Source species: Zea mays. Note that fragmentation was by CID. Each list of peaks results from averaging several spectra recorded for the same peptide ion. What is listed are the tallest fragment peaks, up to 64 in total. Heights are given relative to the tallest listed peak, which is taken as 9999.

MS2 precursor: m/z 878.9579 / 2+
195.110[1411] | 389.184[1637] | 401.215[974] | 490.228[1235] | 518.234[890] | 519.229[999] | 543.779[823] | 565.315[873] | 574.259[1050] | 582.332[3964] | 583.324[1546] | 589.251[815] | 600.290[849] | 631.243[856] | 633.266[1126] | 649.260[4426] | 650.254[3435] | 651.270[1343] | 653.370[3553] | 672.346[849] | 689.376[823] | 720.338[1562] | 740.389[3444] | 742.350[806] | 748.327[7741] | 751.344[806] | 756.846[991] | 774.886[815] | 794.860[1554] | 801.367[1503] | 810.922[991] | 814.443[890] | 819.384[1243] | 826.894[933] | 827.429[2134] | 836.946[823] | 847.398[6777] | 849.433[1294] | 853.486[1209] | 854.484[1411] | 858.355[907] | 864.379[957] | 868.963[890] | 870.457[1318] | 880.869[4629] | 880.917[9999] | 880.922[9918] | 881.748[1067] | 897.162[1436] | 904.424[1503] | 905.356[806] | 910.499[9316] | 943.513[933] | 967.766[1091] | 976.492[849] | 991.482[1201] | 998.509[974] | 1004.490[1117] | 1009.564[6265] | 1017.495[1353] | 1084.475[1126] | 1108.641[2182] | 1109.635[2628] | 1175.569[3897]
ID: MKEEMVVGLSAPGPVGR [near certain]
Mods: none | Elemental formula: C75H129N21O23S2 | Intensity explained: 52% | Bonds covered: 9 of 16
Fragment ions: y10 910.499, b6 748.327, b7 847.398, y11 1009.564, b5 649.260, y6 582.332, b11 1175.569, y7 653.370, y8 740.389, b5 isotope 650.254, y12 isotope 1109.635, y12 1108.641, b3 389.184, a6 720.338, b8 904.424, b9 1017.495, prec-NH3++ 870.457, a4 490.228, y9 853.486, b4 518.234, y6-NH3 565.315, b5-H2O 631.243, b10-H2O++ 543.779